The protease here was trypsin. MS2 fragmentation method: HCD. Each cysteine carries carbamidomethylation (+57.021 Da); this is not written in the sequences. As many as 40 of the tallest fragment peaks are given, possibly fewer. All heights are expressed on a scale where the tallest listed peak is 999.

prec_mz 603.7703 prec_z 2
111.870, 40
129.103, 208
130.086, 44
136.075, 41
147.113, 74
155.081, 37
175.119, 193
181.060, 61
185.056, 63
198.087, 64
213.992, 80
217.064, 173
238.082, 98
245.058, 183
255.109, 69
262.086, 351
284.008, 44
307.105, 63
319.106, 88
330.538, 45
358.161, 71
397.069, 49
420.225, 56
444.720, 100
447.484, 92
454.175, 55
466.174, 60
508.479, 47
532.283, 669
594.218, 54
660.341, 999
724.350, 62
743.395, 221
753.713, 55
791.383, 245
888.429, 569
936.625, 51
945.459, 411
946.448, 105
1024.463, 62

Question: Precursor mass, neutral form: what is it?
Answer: 1205.526 Da; that is (m/z − 1.00728) times 2.

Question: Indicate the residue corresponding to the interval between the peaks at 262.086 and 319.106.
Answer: Gap: 57.020 | Match: glycine (G) | Residue mass: 57.021

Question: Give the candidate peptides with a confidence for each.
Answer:
1. M[Oxidation]NGPMGAGNSVR - 99%

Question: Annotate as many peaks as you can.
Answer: 155.081 [GP internal], 175.119 [y1+], 198.087 [b2-CH4SO+], 245.058 [b2-NH3+], 255.109 [b3-CH4SO+], 262.086 [b2+], 319.106 [b3+], 444.720 [y9++], 532.283 [y5+], 660.341 [y7+], 791.383 [y8+], 888.429 [y9+], 945.459 [y10+]